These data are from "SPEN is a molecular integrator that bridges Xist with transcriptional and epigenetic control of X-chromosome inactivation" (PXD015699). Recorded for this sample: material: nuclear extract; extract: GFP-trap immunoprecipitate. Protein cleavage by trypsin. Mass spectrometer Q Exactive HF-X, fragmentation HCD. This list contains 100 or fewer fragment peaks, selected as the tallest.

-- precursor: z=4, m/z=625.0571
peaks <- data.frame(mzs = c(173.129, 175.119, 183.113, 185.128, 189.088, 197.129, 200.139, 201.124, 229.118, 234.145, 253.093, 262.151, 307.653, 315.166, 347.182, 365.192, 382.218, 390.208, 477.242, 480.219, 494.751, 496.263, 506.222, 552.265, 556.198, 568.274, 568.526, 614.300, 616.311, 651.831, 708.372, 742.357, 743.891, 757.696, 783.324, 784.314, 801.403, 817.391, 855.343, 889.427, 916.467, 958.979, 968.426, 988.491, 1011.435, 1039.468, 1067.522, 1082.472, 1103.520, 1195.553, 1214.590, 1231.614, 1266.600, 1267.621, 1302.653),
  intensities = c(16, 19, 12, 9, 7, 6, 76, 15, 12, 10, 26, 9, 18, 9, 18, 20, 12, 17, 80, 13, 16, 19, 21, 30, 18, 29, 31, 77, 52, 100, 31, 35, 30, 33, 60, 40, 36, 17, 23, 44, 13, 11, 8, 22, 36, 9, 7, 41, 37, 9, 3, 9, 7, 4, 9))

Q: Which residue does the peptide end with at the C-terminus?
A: R, arginine.

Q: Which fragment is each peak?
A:
y1 +R: 175.119
y2 +S: 262.151
y3 +Q: 390.208
y4 +S: 477.242
y5 +H: 614.300
y5(2+): 307.653
y6 +Q: 742.357
y7 +F: 889.427
y8 +V: 988.491
y8(2+): 494.751
y9 +D: 1103.520
y9(2+): 552.265
y10 +K: 1231.614
y10(2+): 616.311
y11 +A: 1302.653
y11(2+): 651.831
y12(2+) +I: 708.372
y13(2+) +A: 743.891
y13(3+): 496.263
y14(2+) +D: 801.403
y17(2+) +SDL: 958.979
y20(4+) +HDT: 568.274
b3 +NIH: 365.192
b4 +D: 480.219
b7 +TSD: 783.324
b9 +LD: 1011.435
b9(2+): 506.222
b10 +A: 1082.472
b11 +I: 1195.553
b12 +A: 1266.600
y10-NH3: 1214.590
b3-H2O: 347.182
a2: 200.139
int AI: 185.128
int TS: 189.088
int DL-CO: 201.124
int DL: 229.118
int HD: 253.093
int AKD: 315.166
y20(4+)+i: 568.526

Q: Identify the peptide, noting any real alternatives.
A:
  NIHDTSDLDAIAKDVFQHSQSR (confidence 99%)